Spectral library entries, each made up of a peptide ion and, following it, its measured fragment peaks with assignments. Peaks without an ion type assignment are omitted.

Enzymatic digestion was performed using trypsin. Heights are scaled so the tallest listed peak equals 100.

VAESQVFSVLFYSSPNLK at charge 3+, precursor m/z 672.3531
102.055	4	immonium E
120.080	100	immonium F
136.075	48	immonium Y
143.117	11	a2
147.113	8	y1
171.113	14	b2
201.085	4	int(AE)
283.144	13	int(FY-CO)
311.137	4	int(FY)
325.186	8	int(PNL)
374.240	4	y3
454.272	6	y4-NH3
471.294	49	y4
497.238	7	b5-H2O
515.250	19	b5
558.326	24	y5
614.314	24	b6
645.360	66	y6
761.387	10	b7
790.407	6	y7-H2O
808.420	81	y7
830.404	37	b8-H2O
848.418	10	b8
929.476	18	b9-H2O
937.474	4	y8-H2O
947.484	13	b9
955.487	78	y8
1060.564	7	b10
1068.572	26	y9
1254.661	7	y11
Conf.: 0.99